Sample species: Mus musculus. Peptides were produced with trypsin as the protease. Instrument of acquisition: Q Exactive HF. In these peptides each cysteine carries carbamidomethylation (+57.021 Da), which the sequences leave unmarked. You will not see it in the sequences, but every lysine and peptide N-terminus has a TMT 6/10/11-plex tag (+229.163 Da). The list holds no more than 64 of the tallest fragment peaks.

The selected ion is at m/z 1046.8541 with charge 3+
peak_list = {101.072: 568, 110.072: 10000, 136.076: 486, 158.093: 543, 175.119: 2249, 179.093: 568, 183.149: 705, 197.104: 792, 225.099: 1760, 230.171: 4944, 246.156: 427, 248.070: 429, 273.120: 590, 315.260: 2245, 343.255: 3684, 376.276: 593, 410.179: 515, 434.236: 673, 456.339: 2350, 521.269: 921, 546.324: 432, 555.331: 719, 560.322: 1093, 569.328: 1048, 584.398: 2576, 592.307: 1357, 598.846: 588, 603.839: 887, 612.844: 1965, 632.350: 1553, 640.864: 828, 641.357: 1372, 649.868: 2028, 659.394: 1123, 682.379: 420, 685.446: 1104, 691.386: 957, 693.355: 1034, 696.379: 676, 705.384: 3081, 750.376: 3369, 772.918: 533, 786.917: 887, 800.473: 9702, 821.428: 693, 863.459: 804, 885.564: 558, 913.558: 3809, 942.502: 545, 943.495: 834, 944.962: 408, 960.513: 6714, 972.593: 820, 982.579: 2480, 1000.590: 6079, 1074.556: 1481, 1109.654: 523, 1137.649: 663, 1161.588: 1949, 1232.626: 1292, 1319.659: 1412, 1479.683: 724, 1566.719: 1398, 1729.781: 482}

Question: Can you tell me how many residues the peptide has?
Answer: Peptide length = 28 residues.

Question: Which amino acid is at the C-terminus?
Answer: It is arginine (R).

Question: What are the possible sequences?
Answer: ILQTDLSHSGQYSCSASNPLGTASSTAR
Chance of being right: 99%
Not ruled out: nothing close

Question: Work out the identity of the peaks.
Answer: y_1 at 175.119, y_2 at 246.156, y_4 at 434.236, y_5 at 521.269, y_6 at 592.307, y_7 at 693.355, y_8 at 750.376, y_9 at 863.459, y_10 at 960.513, y_11 at 1074.556, y_12 at 1161.588, y_13 at 1232.626, y_14 at 1319.659, y_15 at 1479.683, y_16 at 1566.719, y_17 at 1729.781, b_1 at 343.255, b_2 at 456.339, b_3 at 584.398, b_4 at 685.446, b_5 at 800.473, b_6 at 913.558, b_7 at 1000.590, b_8 at 1137.649, b_8²⁺ at 569.328, b_9²⁺ at 612.844, b_10²⁺ at 641.357, b_11²⁺ at 705.384, b_12²⁺ at 786.917, y_1-NH3 at 158.093, y_10-H2O at 942.502, y_10-NH3 at 943.495, b_7-H2O at 982.579, b_8-H2O²⁺ at 560.322, b_9-H2O²⁺ at 603.839, b_10-H2O²⁺ at 632.350, b_11-H2O²⁺ at 696.379, b_13-H2O²⁺ at 821.428, b_15-H2O²⁺ at 944.962, a_1 at 315.260, a_6 at 885.564, a_7 at 972.593, a_8 at 1109.654, int SH-CO at 197.104, int SH at 225.099, int SC at 248.070, int SGQ at 273.120, int HSGQ at 410.179, immonium Q at 101.072, immonium H at 110.072, immonium Y at 136.076, cleaved tag at 230.171